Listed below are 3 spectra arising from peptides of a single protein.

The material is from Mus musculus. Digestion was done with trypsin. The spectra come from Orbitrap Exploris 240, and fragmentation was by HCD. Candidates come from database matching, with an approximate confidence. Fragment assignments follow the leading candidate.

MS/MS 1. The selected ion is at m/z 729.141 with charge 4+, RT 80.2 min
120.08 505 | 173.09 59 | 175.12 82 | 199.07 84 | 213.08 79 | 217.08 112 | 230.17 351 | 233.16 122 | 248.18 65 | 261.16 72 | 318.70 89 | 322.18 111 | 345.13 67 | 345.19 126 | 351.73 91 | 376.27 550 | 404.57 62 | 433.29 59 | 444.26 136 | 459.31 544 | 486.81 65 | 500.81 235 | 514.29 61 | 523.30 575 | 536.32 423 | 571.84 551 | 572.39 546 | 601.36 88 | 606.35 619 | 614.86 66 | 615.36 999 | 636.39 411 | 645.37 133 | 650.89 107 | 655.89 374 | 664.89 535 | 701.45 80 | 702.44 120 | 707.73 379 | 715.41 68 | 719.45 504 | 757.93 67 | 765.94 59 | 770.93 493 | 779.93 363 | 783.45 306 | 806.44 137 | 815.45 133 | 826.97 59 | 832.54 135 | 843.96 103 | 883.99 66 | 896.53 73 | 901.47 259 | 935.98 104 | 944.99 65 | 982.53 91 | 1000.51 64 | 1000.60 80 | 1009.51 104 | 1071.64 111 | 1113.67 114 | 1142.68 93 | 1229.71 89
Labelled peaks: y1 (376.27), y2 (523.30), y3 (636.39), y3++ (318.70), y4 (783.45), y5 (896.53), b2 (702.44), b2++ (351.73), b4++ (444.26), b5 (1000.60), b5++ (500.81), b6 (1071.64), b6++ (536.32), b7 (1142.68), b7++ (571.84), b8 (1229.71), b8++ (615.36), b9++ (664.89), b11++ (779.93), b12++ (815.45), b13++ (843.96), b14++ (901.47), b15++ (944.99), b16++ (1009.51), y2-CH4SO (459.31), y3-CH4SO (572.39), y4-CH4SO (719.45), y5-CH4SO (832.54), b8-H2O++ (606.35), b9-H2O++ (655.89), b11-H2O++ (770.93), b12-H2O++ (806.44), b15-H2O++ (935.98), b16-H2O++ (1000.51), internal TA (173.09), internal SE-H2O (199.07), internal SE (217.08), internal LF-CO (233.16), internal LF (261.16), internal TAGD (345.13), F immonium (120.08), intact tag (230.17)
Suggested sequence: [TMT6plex]-K[TMT6plex]N[Deamidated]GQLAASVETAGDSELFLM[Oxidation]K[TMT6plex]
Match confidence: confident
Also possible: n/a

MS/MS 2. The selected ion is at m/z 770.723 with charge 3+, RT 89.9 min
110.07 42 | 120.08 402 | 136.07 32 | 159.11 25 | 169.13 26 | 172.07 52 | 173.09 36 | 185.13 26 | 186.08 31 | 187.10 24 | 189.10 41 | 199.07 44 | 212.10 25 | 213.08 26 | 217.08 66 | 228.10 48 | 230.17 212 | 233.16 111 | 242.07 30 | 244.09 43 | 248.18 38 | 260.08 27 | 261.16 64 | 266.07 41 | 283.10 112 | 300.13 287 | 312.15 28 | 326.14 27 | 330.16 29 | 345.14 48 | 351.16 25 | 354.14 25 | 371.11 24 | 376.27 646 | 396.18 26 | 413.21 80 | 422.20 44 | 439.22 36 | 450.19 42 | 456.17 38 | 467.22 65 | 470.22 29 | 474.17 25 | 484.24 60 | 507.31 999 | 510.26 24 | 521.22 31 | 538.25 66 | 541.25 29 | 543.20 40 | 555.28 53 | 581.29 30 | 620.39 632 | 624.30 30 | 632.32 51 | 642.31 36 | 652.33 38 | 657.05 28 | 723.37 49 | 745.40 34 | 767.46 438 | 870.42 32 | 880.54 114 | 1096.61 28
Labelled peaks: y1 (376.27), y2 (507.31), y3 (620.39), y4 (767.46), y5 (880.54), y7 (1096.61), b2 (172.07), b3 (300.13), b4 (413.21), b5 (484.24), b6 (555.28), b7 (642.31), b9 (870.42), b3-NH3 (283.10), b4-NH3 (396.18), b5-NH3 (467.22), b6-NH3 (538.25), b7-H2O (624.30), b8-H2O (723.37), internal SV-CO (159.11), internal TA (173.09), internal LA (185.13), internal GQ (186.08), internal SV (187.10), internal SE-H2O (199.07), internal SE (217.08), internal LF-CO (233.16), internal GDS-H2O (242.07), internal AGD (244.09), internal GDS (260.08), internal LF (261.16), internal VET-H2O (312.15), internal VET (330.16), internal TAGD (345.14), F immonium (120.08), intact tag (230.17)
Suggested sequence: NGQLAASVETAGDSELFLMK[TMT6plex]
Match confidence: confident
Also possible: n/a

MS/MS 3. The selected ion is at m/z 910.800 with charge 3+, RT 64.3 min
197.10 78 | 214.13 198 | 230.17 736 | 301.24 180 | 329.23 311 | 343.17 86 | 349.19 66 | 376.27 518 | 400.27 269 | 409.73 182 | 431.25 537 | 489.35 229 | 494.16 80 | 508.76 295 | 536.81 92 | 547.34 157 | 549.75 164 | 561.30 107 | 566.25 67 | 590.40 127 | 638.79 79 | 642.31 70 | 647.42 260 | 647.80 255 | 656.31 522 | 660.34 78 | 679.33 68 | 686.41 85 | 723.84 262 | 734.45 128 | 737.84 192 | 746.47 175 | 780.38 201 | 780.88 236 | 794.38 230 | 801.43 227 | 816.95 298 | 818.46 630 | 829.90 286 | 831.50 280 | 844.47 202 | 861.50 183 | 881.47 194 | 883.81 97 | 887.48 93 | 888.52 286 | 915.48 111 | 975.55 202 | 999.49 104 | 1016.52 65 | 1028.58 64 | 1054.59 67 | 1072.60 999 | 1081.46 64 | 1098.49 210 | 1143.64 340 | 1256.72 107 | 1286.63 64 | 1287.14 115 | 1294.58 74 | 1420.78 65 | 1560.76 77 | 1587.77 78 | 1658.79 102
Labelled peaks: y1 (376.27), y2 (489.35), y3 (590.40), y4 (647.42), y5 (734.45), y6 (831.50), y7 (888.52), y8 (975.55), y9 (1072.60), y9++ (536.81), y10 (1143.64), y11 (1256.72), y14++ (816.95), y15++ (881.47), b1 (329.23), b2 (400.27), b3 (547.34), b5 (818.46), b5++ (409.73), b7 (1098.49), b7++ (549.75), b9++ (656.31), b10++ (737.84), b11++ (794.38), b12 (1658.79), b12++ (829.90), y9-H2O (1054.59), b4-NH3 (686.41), b5-NH3 (801.43), b7-NH3 (1081.46), b9-NH3 (1294.58), b9-NH3++ (647.80), a1 (301.24), internal GR (214.13), internal EGR (343.17), internal C[Trioxidation]EGR (494.16), intact tag (230.17)
Suggested sequence: [TMT6plex]-VAFRDC[Trioxidation]EGRYLAPSGPSGTLK[TMT6plex]
Match confidence: probable
Also possible: n/a

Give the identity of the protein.
Fascin (Fscn1, Q61553).

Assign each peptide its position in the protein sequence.
VAFRDCEGRYLAPSGPSGTLK (221-241), KNGQLAASVETAGDSELFLMK (359-379), NGQLAASVETAGDSELFLMK (360-379).

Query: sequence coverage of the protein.
42 out of 493 residues (9%).